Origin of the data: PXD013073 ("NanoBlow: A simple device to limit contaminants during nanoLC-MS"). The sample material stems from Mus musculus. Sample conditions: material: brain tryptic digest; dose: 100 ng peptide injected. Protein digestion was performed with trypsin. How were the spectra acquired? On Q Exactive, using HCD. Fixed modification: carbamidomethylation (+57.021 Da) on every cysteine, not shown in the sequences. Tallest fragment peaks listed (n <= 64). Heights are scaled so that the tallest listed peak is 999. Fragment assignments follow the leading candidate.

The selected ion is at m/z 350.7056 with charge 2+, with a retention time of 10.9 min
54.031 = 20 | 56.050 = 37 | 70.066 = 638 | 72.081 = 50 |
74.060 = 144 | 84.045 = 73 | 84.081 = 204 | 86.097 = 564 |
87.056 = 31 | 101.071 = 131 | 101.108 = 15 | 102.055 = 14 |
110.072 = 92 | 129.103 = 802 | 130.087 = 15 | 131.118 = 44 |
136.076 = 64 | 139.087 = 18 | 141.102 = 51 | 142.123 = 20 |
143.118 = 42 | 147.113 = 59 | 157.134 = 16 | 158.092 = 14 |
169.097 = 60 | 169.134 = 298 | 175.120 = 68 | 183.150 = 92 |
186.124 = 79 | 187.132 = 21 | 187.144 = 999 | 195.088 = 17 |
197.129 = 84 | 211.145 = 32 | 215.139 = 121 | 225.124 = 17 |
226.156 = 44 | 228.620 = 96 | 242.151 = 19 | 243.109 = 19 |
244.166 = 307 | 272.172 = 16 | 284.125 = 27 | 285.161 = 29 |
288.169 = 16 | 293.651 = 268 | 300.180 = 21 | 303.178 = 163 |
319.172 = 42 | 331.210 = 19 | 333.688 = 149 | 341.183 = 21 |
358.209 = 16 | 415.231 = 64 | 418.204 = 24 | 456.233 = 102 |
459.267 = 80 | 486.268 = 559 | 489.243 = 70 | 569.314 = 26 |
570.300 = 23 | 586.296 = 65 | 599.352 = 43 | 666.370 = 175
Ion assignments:
| m/z | ion |
|---|---|
| 70.066 | imm P |
| 74.060 | a1 |
| 84.081 | imm K-NH3 |
| 86.097 | imm L/I |
| 87.056 | imm N |
| 101.108 | imm K |
| 129.103 | y1-H2O |
| 130.087 | y1-NH3 |
| 147.113 | y1 |
| 187.144 | a2 |
| 197.129 | b2-H2O |
| 215.139 | b2 |
| 226.156 | y2-H2O |
| 242.151 | internal LAG |
| 243.109 | internal AGN |
| 244.166 | y2 |
| 300.180 | y6^2 |
| 341.183 | y3-NH3 |
| 358.209 | y3 |
| 415.231 | y4 |
| 486.268 | y5 |
| 599.352 | y6 |
Proposed peptide: TLAGNPK
Confidence: very strong
Also possible: -
PTMs: none
Precursor error: +7.3 ppm
Intensity explained: 63%
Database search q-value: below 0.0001
Residues the ladder does not order: none
Probably co-isolated: GKPVPIHGSR, charge 3, m/z 349.87; its peaks: y1 175.120, b2 186.124, y3 319.172, y4 456.233, y5 569.314, y6 666.370